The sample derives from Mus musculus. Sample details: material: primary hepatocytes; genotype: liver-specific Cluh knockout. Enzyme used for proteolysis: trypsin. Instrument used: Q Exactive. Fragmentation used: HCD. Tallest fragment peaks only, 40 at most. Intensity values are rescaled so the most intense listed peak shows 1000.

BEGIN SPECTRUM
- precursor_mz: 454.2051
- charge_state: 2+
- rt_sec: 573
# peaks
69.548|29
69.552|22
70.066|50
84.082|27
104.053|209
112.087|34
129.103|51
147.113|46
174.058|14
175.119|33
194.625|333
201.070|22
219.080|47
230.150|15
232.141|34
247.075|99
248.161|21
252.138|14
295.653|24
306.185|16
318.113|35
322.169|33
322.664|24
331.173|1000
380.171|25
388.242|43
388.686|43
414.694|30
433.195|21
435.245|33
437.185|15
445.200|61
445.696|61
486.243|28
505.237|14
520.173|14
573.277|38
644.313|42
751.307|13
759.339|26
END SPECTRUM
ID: MDASDRGR
Probability correct: 99%
Modifications: none | Monoisotopic mass: 906.3978 Da | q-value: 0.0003 | Taxon: Mus musculus | Observed mass: 906.396 Da
Peak labels:
  104.053 immonium M
  112.087 immonium R-NH3
  175.119 y1
  219.080 a2
  232.141 y2
  247.075 b2
  252.138 y4^2
  295.653 y5^2
  318.113 b3
  322.169 y6-H2O^2
  331.173 y6^2
  380.171 y7-NH3^2
  388.242 y3
  388.686 y7^2
  445.200 parent-H2O^2
  445.696 parent-NH3^2
  486.243 y4-NH3
  520.173 b5
  573.277 y5-NH3
  644.313 y6-NH3
  759.339 y7-NH3